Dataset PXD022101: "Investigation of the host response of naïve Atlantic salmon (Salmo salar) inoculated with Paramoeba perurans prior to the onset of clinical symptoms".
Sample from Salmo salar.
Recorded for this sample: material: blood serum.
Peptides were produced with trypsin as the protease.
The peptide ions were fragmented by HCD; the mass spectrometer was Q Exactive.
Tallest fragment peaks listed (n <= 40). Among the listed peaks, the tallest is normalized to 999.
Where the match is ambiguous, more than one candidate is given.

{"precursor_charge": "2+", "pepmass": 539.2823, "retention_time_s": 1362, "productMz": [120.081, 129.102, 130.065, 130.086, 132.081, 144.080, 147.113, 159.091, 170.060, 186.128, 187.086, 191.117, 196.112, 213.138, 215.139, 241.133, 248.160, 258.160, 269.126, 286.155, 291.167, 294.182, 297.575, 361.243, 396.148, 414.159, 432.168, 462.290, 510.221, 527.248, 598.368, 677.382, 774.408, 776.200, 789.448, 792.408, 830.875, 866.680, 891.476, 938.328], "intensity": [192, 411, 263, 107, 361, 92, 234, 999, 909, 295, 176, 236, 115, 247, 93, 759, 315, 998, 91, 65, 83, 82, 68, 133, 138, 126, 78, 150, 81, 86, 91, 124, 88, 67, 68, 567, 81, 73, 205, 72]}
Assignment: WVDNTTLTK [confident, 99%]
Modifications: none | Calculated monoisotopic mass: 1076.5502 Da | Intensity explained: 47% | Bond coverage: 7 of 8 | Neutral mass: 1076.550 Da
Assigned peaks:
129.102 y1-H2O
130.086 y1-NH3
147.113 y1
159.091 immonium W
215.139 internal TL
248.160 y2
258.160 a2
286.155 b2
361.243 y3
462.290 y4
677.382 y6
792.408 y7
891.476 y8